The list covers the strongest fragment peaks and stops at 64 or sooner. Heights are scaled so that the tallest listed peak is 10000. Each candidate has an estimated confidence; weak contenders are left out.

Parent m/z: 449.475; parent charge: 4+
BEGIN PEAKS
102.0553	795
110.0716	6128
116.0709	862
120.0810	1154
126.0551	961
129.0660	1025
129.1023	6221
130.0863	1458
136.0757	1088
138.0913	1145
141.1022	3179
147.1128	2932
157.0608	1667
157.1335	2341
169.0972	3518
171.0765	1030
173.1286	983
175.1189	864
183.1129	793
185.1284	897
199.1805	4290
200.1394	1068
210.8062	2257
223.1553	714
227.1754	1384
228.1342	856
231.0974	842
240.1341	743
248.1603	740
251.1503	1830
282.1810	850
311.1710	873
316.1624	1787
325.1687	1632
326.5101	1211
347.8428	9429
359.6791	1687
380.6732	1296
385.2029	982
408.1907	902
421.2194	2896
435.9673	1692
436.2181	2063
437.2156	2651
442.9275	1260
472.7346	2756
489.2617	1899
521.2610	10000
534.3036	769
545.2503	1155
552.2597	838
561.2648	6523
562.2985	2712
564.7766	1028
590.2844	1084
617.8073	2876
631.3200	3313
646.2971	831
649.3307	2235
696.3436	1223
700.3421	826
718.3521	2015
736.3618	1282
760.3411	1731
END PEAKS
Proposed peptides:
1. ESLHLSSPAINTHM[Oxidation]NK, 99%
PTMs: oxidation on M14; Chemical formula: C75H123N23O26S; Theoretical neutral mass: 1793.8730 Da; Matched intensity: 47%; Species: Bacillus subtilis
Fragment assignments: 102.0553 is a1, 110.0716 is imm. H, 129.1023 is y1-18, 130.0863 is y1-17, 147.1128 is y1, 282.1810 is int. PAI, 325.1687 is b6-18^2, 347.8428 is y9^3, 380.6732 is y6^2, 408.1907 is y3, 437.2156 is y7^2, 472.7346 is y8^2, 489.2617 is y9-64^2, 521.2610 is y9^2, 545.2503 is y4, 562.2985 is b5-18, 564.7766 is y10^2, 646.2971 is y5, 649.3307 is b6-18, 696.3436 is y6-64, 736.3618 is b7-18, 760.3411 is y6

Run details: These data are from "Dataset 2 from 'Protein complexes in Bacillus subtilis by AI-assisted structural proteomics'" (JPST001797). The sample was taken from Bacillus subtilis subsp. subtilis str. 168. In-cell DSSO crosslinking, lysis, insoluble debris fraction, tryptic digestion, SCX enrichment/fractionation then peptide SEC; LC-MS/MS on Q Exactive HF with Ultimate 3000 UHPLC. Sample details: strain: 168; material: cell debris (insoluble fraction); treatment: in-cell crosslinking with DSSO; fraction: SCX 14. Proteolytic enzyme: trypsin. Spectra from Q Exactive HF.